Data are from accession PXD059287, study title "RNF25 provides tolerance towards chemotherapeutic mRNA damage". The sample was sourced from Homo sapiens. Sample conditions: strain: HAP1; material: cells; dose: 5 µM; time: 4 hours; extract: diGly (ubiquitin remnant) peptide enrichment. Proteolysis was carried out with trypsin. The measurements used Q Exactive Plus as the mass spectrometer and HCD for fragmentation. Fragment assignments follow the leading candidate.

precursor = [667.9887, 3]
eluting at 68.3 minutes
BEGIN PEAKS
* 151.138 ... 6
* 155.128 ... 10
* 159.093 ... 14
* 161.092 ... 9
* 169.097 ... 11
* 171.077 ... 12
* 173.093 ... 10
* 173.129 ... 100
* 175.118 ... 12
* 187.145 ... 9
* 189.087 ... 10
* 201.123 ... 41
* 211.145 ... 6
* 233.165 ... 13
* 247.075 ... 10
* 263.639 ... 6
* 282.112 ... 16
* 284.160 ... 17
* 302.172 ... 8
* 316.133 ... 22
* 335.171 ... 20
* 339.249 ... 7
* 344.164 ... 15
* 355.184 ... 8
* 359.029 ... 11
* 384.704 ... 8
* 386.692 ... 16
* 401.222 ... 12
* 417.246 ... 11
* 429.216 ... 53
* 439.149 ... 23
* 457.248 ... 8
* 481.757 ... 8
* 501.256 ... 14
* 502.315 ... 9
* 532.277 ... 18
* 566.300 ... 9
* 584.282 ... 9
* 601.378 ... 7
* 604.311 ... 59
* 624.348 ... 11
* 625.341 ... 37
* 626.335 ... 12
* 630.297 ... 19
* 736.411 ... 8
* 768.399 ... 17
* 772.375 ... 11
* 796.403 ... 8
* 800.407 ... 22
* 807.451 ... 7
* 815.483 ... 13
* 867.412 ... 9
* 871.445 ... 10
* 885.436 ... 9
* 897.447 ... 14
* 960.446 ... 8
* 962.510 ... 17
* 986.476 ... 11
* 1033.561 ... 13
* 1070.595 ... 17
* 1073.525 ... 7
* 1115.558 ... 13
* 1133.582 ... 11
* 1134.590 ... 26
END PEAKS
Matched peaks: 155.128 [y1], 159.093 [W immonium], 161.092 [a2], 171.077 [b2-H2O], 189.087 [b2], 284.160 [b3-H2O], 302.172 [b3], 501.256 [y4], 566.300 [y5-CH4SO], 630.297 [y5], 736.411 [y7-CH4SO], 796.403 [b8-H2O], 800.407 [y7], 807.451 [y8-CH4SO], 871.445 [y8], 885.436 [b9], 986.476 [y9]
Top hit: TSLPAWSAAMDAGLEAM(+15.99)QK(+8.01)
Confidence: firm
Protein: Triokinase/FMN cyclase (TKFC, Q3LXA3)
Location: 466-484
Protein's organism: Homo sapiens